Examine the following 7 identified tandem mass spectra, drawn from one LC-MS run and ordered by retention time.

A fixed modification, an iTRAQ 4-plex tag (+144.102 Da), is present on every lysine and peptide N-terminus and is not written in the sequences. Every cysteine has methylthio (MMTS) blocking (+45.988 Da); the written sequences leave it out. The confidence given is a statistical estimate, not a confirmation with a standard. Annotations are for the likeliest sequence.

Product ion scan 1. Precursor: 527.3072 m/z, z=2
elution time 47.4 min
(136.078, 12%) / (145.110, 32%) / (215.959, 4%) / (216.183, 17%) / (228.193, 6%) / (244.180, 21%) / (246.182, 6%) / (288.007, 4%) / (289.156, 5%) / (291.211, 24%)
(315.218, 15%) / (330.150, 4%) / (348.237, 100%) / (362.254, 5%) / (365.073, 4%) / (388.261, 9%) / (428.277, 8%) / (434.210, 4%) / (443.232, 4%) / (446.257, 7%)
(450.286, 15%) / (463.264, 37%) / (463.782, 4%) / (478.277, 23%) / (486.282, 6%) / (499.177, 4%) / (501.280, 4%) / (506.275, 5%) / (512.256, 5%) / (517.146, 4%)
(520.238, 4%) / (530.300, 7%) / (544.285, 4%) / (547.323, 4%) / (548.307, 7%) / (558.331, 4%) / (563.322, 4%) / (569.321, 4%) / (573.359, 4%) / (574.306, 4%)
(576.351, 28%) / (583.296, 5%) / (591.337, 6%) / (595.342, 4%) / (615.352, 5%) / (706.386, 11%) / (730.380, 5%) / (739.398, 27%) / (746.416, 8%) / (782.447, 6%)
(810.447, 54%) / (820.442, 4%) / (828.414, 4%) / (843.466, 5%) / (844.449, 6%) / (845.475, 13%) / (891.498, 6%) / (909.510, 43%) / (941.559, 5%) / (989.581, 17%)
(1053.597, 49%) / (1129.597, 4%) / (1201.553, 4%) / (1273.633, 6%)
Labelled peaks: immonium Y (136.078); cleaved tag (145.110); a1+ (216.183); b1+ (244.180); y1+ (291.211); b2+ (315.218); y2+ (348.237); a3+ (450.286); y3+ (463.264); b3+ (478.277); y4-H2O+ (558.331); b4-H2O+ (573.359); y4+ (576.351); b5+ (706.386); y5+ (739.398); y6+ (810.447)
Sequence: VAYIDGK [99%]
Chemical formula: C43[13C]6H80N10[15N]2O13
Precursor error: -10.6 ppm
Species: Acidithiobacillus ferrooxidans
Stretches of unproven order: none

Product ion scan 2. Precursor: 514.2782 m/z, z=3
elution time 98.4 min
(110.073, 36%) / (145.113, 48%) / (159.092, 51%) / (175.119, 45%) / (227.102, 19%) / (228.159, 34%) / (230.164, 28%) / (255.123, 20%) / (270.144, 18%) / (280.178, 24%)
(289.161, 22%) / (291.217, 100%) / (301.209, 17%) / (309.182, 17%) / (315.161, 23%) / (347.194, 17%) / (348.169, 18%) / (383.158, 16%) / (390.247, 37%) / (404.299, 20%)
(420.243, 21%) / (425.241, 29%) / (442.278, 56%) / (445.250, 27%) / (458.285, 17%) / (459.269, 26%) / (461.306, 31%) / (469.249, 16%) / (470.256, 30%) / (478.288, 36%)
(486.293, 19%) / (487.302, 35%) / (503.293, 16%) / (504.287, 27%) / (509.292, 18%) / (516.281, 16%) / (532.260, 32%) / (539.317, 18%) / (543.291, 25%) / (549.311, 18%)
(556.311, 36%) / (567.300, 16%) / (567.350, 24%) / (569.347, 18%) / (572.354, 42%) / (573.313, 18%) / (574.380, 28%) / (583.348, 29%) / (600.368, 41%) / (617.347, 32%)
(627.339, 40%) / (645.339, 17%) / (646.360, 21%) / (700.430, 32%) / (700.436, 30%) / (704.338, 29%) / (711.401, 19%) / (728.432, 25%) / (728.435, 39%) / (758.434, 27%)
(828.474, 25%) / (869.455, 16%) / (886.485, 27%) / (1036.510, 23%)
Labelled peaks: immonium W (159.092); y1+ (175.119); b1+ (301.209); y4+ (442.278); b2-NH3+ (470.256); y5+ (556.311); b3-NH3+ (583.348); b3+ (600.368); b9++ (627.339); a4+ (700.436); b4-NH3+ (711.401); b4+ (728.432)
Sequence: RWLQWANPGLR [90%]
Chemical formula: C69[13C]3H109N22[15N]O15
Precursor error: -27.0 ppm
Stretches of unproven order: W2-L3, W5-A6, P8-G9

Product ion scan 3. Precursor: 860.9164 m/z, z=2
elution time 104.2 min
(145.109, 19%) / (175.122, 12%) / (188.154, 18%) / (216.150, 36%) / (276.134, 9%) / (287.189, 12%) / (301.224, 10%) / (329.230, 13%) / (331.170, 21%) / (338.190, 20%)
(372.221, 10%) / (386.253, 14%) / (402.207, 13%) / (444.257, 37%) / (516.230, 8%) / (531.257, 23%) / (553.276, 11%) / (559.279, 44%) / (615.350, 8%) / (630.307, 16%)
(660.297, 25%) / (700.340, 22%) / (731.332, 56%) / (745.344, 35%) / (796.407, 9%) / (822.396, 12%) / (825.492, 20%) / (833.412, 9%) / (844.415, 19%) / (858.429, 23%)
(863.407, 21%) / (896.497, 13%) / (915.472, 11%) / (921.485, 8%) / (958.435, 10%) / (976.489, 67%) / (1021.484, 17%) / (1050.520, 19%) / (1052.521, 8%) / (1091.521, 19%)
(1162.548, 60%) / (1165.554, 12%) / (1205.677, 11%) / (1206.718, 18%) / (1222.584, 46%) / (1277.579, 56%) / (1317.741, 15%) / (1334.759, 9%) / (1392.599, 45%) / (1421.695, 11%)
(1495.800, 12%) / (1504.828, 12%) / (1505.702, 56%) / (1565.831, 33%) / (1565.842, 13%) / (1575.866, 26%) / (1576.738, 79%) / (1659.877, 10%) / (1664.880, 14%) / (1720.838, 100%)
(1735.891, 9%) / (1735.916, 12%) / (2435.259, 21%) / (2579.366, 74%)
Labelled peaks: cleaved tag (145.109); y1+ (175.122); a1+ (188.154); b1+ (216.150); b2+ (329.230); b3+ (444.257); y4+ (553.276); b4+ (559.279); y5+ (700.340); b6+ (745.344); b7+ (858.429); y6+ (863.407); y7+ (976.489); b8+ (1021.484); y8+ (1091.521); y9+ (1162.548); y10+ (1277.579); y11+ (1392.599); y12+ (1505.702); precursor+ (1720.838)
Sequence: ALDDADLYFQYSR [99%]
Chemical formula: C75[13C]3H113N18[15N]O25
Precursor error: -2.5 ppm
Stretches of unproven order: Q10-S12
Probable second peptide in the scan: ADAEEAIAVAKGDEVLNQEYR (3+, m/z 860.44): b3+ (402.207); b5+ (660.297); b6+ (731.332); b7+ (844.415); y8+ (1050.520); y9+ (1165.554); y13+ (1664.880); y14+ (1735.916)

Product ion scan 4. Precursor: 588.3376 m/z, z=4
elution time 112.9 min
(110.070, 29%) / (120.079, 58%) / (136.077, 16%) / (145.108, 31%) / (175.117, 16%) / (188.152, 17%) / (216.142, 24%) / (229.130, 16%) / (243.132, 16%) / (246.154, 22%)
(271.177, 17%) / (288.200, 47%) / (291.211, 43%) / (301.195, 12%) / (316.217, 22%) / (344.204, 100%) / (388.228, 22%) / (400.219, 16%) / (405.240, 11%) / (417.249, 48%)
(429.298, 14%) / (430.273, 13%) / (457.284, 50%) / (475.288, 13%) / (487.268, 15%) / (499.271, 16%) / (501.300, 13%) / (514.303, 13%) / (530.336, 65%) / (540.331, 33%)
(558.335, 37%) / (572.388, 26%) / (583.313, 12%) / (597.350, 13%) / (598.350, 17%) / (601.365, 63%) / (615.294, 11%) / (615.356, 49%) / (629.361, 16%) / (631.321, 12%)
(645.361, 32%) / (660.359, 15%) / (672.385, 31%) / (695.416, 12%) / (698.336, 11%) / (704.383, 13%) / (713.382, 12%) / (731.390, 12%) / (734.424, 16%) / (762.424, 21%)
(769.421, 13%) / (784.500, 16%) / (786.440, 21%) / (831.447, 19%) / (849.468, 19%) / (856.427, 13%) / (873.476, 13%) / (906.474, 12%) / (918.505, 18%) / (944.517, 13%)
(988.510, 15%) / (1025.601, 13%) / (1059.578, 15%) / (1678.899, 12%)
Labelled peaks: immonium F (120.079); cleaved tag (145.108); y1+ (175.117); a1+ (188.152); int(IE) (243.132); y2-NH3+ (271.177); y2+ (288.200); b2+ (344.204); int(KD) (388.228); y3-NH3+ (400.219); y3+ (417.249); a3+ (429.298); b3+ (457.284); y4+ (530.336); b4-H2O+ (540.331); b4+ (558.335); b5-H2O+ (597.350); y5+ (601.365); b5+ (615.356); a6+ (734.424); b6+ (762.424); y7-NH3+ (769.421); y7+ (786.440); b7-H2O+ (831.447); b7+ (849.468); y8+ (873.476); b8+ (906.474); y9+ (944.517); y19-NH3++ (1059.578); b14+ (1678.899)
Sequence: AQITGFSGLKDASNAAIELR [90%]
Chemical formula: C97[13C]6H172N28[15N]2O32
Precursor error: +13.5 ppm
Species: Acidithiobacillus ferrooxidans
Stretches of unproven order: A1-Q2, L9-D11

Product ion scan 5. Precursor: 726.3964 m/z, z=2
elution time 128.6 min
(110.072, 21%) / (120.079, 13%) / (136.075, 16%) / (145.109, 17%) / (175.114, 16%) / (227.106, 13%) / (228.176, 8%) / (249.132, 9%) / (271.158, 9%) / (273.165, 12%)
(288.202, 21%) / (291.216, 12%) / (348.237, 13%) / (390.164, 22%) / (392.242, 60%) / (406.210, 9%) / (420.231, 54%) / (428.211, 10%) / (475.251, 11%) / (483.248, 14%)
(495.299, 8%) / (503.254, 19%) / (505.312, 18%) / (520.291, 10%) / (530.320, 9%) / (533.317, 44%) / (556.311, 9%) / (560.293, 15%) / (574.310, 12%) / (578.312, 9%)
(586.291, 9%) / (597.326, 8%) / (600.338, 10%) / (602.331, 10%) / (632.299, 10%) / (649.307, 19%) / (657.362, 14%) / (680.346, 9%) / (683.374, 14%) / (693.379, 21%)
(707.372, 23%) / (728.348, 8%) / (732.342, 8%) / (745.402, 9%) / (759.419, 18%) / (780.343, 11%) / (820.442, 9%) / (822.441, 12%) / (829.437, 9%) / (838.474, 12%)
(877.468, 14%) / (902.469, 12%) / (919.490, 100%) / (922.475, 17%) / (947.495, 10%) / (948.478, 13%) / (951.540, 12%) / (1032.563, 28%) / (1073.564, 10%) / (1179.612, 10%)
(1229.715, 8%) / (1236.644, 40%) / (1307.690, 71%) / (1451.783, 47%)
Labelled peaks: immonium F (120.079); immonium Y (136.075); cleaved tag (145.109); b2+ (273.165); y2+ (288.202); int(PEY) (390.164); a3+ (392.242); b3+ (420.231); y4+ (530.320); b4+ (533.317); y5+ (693.379); b6+ (759.419); y6+ (822.441); y7-NH3+ (902.469); y7+ (919.490); b7+ (922.475); y8+ (1032.563); y9+ (1179.612); y10+ (1236.644)
Sequence: AGFLPEYLELR [99%]
Chemical formula: C66[13C]3H106N15[15N]O18
Precursor error: -11.0 ppm
Species: Acidithiobacillus ferrooxidans
Stretches of unproven order: L8-E9, L10-R11

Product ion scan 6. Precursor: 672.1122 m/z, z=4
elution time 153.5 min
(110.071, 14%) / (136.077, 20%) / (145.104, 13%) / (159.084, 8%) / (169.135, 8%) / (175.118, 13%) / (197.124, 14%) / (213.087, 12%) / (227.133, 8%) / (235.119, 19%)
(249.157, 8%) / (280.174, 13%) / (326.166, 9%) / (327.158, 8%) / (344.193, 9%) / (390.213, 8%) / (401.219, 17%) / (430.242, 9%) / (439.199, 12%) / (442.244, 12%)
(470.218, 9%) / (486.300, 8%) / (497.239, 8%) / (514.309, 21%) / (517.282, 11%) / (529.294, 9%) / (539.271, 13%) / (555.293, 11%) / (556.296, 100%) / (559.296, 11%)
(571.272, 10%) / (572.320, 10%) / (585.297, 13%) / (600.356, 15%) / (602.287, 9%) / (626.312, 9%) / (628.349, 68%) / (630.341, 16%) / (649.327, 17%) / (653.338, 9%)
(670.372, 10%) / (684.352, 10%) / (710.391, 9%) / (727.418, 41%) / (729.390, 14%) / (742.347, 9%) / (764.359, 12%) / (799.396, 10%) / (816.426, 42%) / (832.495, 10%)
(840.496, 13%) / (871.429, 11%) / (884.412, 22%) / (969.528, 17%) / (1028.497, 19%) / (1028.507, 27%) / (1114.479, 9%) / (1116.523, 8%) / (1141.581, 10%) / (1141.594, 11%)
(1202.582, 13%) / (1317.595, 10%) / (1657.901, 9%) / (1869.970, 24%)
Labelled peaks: y1+ (175.118); y8++ (517.282); y5+ (649.327); y6+ (764.359); b6-NH3+ (799.396); b6+ (816.426); b8+ (1028.507); b9+ (1141.594); y10-NH3+ (1202.582); y14+ (1657.901); y16+ (1869.970)
Sequence: SALREDPDIILVGELRDLETMR [90%]
Chemical formula: C112[13C]3H197N32[15N]O38S
Precursor error: -3.4 ppm
Stretches of unproven order: S1-D6, P7-D8, I10-E14, L15-R16, L18-M21

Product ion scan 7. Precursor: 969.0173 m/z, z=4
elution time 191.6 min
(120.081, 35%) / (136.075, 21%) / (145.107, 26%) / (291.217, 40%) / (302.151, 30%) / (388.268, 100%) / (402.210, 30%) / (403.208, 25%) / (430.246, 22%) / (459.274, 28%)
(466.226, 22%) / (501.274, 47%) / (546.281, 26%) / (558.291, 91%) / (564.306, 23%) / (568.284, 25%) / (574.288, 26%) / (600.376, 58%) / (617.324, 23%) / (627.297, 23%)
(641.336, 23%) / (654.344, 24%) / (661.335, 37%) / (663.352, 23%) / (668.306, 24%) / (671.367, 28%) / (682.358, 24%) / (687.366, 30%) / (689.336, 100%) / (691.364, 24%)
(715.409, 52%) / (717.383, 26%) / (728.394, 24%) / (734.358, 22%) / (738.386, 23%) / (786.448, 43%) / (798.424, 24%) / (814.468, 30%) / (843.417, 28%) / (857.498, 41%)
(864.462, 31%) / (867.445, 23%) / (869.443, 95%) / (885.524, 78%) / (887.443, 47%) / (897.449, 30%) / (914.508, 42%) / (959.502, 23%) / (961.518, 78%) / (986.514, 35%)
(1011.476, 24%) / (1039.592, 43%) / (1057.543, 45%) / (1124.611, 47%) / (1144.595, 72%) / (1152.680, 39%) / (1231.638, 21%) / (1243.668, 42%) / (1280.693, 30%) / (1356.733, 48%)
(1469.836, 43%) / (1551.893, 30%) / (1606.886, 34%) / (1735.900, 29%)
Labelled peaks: immonium F (120.081); immonium Y (136.075); cleaved tag (145.107); y1+ (291.217); int(PFG) (302.151); y2+ (388.268); b5+ (715.409); y7+ (864.462); b7+ (885.524); y8+ (961.518); b9+ (1039.592); b10+ (1152.680); b14+ (1551.893); y15-NH3+ (1735.900)
Sequence: RALETVAPGIQTLGFAGFFGVLMEYVPFGSNAPK [90%]
Chemical formula: C176[13C]6H278N42[15N]2O47S
Precursor error: -4.6 ppm
Species: Acidithiobacillus ferrooxidans
Stretches of unproven order: R1-T5, V6-A7, P8-G9, Q11-G14, F15-V26, F28-A32

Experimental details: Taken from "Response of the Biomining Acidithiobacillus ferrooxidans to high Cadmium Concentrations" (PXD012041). This sample is of Acidithiobacillus ferrooxidans ATCC 53993 origin. Cells washed, sonicated; proteins precipitated, reduced (TCEP), alkylated (MMTS), trypsin-digested, iTRAQ 4-plex labelled (114 control, 115 adapted 100 mM CdSO4, 116 75 mM CdSO4 shock), pooled; nanoLC C18 250 min gradient, TripleTOF 5600 IDA. Sample conditions: strain: ATCC 53993; material: cells; itraq mix: control (114), adapted to 100 mM CdSO4 (115), 60 min shock in 75 mM CdSO4 (116). Digested with trypsin. Mass spectrometer used: TripleTOF 5600.